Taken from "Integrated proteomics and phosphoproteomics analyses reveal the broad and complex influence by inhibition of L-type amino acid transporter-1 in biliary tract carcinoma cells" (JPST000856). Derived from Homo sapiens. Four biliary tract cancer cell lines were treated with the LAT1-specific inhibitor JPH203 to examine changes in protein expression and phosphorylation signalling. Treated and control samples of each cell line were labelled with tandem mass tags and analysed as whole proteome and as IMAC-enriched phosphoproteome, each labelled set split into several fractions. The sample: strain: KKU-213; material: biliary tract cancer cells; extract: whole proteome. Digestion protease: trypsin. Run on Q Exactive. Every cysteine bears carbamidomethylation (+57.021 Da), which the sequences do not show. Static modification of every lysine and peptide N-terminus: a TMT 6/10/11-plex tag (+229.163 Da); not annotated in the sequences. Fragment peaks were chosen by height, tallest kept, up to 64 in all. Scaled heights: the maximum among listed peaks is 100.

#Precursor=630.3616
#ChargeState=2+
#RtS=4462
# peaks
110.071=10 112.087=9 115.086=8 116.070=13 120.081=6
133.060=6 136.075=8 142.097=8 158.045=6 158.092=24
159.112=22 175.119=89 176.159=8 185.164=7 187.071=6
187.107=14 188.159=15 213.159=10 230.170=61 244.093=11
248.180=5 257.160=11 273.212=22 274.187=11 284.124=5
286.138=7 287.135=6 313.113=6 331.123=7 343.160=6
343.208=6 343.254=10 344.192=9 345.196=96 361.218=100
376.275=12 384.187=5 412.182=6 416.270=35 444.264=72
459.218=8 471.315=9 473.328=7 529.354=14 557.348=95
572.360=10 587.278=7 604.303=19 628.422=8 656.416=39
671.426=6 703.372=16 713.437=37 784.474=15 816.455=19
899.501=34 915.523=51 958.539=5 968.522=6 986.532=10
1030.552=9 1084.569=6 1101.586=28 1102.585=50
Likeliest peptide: DVLVGADSVR
Estimated probability: 99%
Chemical formula: C51[13C]4H95N14[15N]O18; Calculated monoisotopic mass: 1258.7084 Da; Error: +0.2 ppm; Explained intensity: 77%; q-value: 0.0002; Source protein: Synaptogyrin-2 (SYNGR2, O43760); Residues: 137-146; Organism: Homo sapiens; Observed mass: 1258.709 Da
Explained peaks:
112.087	imm(R-NH3)
158.092	y1-NH3
159.112	int. SV-CO
175.119	y1
185.164	int. VL-CO
187.071	int. AD
187.107	int. SV
213.159	int. VL
230.170	cleaved tag
244.093	int. GAD
257.160	y2-NH3
274.187	y2
331.123	int. GADS
343.160	int. VGAD
343.208	y3-H2O
344.192	y3-NH3
345.196	b1
361.218	y3
416.270	a2
444.264	b2
459.218	y4-NH3
529.354	a3
557.348	b3
587.278	y6-NH3
604.303	y6
628.422	a4
656.416	b4
703.372	y7
713.437	b5
784.474	b6
816.455	y8
899.501	b7
915.523	y9
958.539	a8
968.522	b8-H2O
986.532	b8